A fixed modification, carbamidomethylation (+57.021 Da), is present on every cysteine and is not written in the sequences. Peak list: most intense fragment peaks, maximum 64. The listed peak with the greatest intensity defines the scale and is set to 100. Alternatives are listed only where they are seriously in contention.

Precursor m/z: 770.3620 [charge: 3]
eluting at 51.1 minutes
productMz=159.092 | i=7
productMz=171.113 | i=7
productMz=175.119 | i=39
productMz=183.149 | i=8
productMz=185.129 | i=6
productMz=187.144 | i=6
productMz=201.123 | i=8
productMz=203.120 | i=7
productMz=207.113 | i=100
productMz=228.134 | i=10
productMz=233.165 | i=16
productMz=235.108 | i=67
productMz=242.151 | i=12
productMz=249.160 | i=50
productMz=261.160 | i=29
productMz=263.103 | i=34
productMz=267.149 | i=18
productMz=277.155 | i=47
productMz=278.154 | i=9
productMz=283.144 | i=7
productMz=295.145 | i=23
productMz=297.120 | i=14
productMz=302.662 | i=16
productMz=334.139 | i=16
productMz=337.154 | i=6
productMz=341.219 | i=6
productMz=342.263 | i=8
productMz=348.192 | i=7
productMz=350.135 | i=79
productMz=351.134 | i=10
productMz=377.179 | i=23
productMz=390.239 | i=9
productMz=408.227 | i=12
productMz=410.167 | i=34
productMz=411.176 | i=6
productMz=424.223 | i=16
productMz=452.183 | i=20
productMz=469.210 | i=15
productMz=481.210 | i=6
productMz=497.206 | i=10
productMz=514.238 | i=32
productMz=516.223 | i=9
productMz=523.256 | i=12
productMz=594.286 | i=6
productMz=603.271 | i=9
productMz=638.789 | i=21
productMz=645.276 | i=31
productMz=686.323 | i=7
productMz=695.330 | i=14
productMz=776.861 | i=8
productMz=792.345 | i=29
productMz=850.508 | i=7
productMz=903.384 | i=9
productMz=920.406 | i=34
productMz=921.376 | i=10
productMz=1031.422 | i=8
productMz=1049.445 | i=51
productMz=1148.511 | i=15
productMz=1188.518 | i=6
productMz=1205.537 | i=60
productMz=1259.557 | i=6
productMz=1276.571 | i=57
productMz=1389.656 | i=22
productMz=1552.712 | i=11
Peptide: YADFFLYLAGVEQFMHSDR
Confidence: almost certain
Elemental formula: C108H149N25O30S
Share of listed intensity explained: 85%
Cleavages seen: 15 of 18
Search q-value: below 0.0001
Species: Echinococcus multilocularis
Neutral mass: 2308.064 Da
Fragment annotation: y1 at 175.119, int LA at 185.129, a2 at 207.113, int AGV at 228.134, int FL-CO at 233.165, b2 at 235.108, int LAG at 242.151, int LY-CO at 249.160, int FL at 261.160, int DF at 263.103, int FF-CO at 267.149, int LY at 277.155, int FF at 295.145, int ADF at 334.139, int LAGV at 341.219, int YLA at 348.192, b3 at 350.135, y3 at 377.179, int LYL at 390.239, int FFL at 408.227, int FLY at 424.223, a4 at 469.210, int ADFF at 481.210, b4 at 497.206, y4 at 514.238, y8-H2O^2 at 516.223, int DFFL at 523.256, y10^2 at 603.271, y11^2 at 638.789, y5 at 645.276, y12-H2O^2 at 686.323, y12^2 at 695.330, y13^2 at 776.861, y6 at 792.345, y7-NH3 at 903.384, b7 at 920.406, y8-H2O at 1031.422, y8 at 1049.445, y9 at 1148.511, y10-NH3 at 1188.518, y10 at 1205.537, y11-NH3 at 1259.557, y11 at 1276.571, b12 at 1389.656, y13 at 1552.712

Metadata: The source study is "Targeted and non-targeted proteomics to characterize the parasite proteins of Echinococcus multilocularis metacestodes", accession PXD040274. This sample is of Echinococcus multilocularis origin. Sample conditions: material: metacestode vesicle tissue; method: nanoLC C18, Q Exactive, data-dependent label-free. The protein sample was treated with trypsin for digestion. Fragmentation by HCD.